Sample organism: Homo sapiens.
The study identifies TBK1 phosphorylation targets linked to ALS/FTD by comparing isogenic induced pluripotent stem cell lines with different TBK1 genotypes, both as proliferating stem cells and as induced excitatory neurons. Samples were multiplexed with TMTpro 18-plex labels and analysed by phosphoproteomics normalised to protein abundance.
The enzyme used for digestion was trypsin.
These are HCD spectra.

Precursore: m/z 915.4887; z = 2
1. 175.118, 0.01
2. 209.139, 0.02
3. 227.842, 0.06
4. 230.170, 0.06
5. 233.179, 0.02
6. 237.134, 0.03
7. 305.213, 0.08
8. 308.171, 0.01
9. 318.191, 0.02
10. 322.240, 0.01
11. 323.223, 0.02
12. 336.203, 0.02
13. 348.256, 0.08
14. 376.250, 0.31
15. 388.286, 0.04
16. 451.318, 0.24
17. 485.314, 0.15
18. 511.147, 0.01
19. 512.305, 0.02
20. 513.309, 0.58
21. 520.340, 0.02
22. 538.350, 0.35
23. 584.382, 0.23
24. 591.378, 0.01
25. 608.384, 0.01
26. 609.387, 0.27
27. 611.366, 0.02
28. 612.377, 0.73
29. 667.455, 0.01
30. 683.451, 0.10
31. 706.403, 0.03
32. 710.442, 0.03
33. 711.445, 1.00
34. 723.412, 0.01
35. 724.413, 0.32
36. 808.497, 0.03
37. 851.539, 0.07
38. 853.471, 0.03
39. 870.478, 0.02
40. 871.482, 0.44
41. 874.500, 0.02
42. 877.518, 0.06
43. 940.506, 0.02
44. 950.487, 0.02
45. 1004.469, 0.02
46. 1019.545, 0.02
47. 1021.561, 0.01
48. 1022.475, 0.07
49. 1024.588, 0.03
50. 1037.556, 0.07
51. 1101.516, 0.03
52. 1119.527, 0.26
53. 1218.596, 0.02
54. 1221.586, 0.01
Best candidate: (tmtpro)-AHVVPC(triox)FDASK(tmtpro) [0.90]
PTMs: a TMTpro tag on the N-terminus, trioxidation on C6 and a TMTpro tag on K11
Formula: C68[13C]14H130N16[15N]4O24S
Calculated mass: 1828.9639 Da
Error: -0.6 ppm
Intensity explained: 89%
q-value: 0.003
From protein: Filamin-A (FLNA, P21333)
Location: 1152-1162
Protein's organism: Homo sapiens
Neutral mass: 1828.963 Da
Residues the ladder does not order: none
Peak labels: 209.139 [int HV-CO], 237.134 [int HV], 305.213 [cleaved tag], 336.203 [int HVV], 348.256 [a1], 376.250 [b1], 451.318 [y1], 485.314 [a2], 511.147 [int PC(triox)FD], 513.309 [b2], 520.340 [y2-H2O], 538.350 [y2], 584.382 [a3], 591.378 [y3-H2O], 609.387 [y3], 612.377 [b3], 683.451 [a4], 706.403 [y4-H2O], 711.445 [b4], 724.413 [y4], 808.497 [b5], 853.471 [y5-H2O], 871.482 [y5], 1004.469 [y6-H2O], 1022.475 [y6], 1101.516 [y7-H2O], 1119.527 [y7], 1218.596 [y8], 1221.586 [b8]